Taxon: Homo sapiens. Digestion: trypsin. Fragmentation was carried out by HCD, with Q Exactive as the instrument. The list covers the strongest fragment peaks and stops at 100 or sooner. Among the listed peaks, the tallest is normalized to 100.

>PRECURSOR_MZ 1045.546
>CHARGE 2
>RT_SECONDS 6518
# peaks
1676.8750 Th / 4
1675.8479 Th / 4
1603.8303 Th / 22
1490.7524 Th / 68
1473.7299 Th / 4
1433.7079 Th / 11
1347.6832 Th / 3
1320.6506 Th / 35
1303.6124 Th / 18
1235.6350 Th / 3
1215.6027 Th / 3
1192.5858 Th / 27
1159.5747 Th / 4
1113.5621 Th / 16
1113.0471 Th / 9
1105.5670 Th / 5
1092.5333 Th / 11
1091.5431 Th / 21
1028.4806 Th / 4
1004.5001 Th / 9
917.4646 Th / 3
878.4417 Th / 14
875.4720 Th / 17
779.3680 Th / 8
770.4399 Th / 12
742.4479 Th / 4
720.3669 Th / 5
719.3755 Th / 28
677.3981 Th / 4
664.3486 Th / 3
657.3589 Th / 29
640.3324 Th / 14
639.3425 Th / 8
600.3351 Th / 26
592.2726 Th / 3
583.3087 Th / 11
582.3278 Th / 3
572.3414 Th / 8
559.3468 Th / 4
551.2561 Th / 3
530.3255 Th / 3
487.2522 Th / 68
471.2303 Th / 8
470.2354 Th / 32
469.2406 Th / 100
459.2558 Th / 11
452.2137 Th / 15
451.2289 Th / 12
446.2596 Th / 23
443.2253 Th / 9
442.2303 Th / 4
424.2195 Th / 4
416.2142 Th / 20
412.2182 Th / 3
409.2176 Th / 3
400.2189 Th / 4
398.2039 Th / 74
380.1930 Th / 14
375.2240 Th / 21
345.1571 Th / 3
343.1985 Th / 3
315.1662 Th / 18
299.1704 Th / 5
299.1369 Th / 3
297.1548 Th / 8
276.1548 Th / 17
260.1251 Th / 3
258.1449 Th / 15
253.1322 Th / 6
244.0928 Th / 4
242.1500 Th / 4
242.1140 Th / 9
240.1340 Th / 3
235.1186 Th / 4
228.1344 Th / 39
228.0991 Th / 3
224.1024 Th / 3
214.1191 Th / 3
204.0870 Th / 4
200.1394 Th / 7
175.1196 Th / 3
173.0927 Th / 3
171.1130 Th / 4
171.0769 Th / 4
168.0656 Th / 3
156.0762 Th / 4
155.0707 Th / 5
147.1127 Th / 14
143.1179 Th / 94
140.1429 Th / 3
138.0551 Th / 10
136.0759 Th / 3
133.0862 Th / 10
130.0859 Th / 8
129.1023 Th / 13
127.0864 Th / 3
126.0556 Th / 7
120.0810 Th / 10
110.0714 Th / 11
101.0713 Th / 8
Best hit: [+57.0215]-LGSTAIGIQTSEGVC[+57.0215]LAVEK
Posterior probability: 85%
Runners-up: n/a
Modified residues: carbamidomethylation on the N-terminus and carbamidomethylation on C15
Backbone bonds with an ion: 18 of 19
Protein match: Proteasome subunit alpha type-5 (PSMA5, P28066)
Protein's organism: Homo sapiens
Residues the ladder does not order: G13-V14
Ions assigned: 101.0713 [Q immonium] | 129.1023 [y1-18] | 130.0859 [y1-17] | 143.1179 [a1] | 147.1127 [y1] | 171.1130 [b1] | 173.0927 [internal TA] | 200.1394 [a2] | 228.1344 [b2] | 242.1140 [internal STA-18] | 242.1500 [internal IQ] | 258.1449 [y2-18] | 260.1251 [internal STA] | 276.1548 [y2] | 297.1548 [b3-18] | 299.1704 [internal GIQ] | 315.1662 [b3] | 343.1985 [internal IQT] | 345.1571 [internal C[+57.0215]LA] | 375.2240 [y3] | 398.2039 [b4-18] | 400.2189 [internal GIQT] | 416.2142 [b4] | 446.2596 [y4] | 459.2558 [a5] | 469.2406 [b5-18] | 487.2522 [b5] | 559.3468 [y5] | 572.3414 [a6] | 582.3278 [b6-18] | 600.3351 [b6] | 639.3425 [b7-18] | 657.3589 [b7] | 719.3755 [y6] | 742.4479 [a8] | 770.4399 [b8] | 875.4720 [y8] | 1004.5001 [y9] | 1091.5431 [y10] | 1192.5858 [y11] | 1303.6124 [y12-17] | 1320.6506 [y12] | 1473.7299 [y14-17] | 1490.7524 [y14] | 1603.8303 [y15]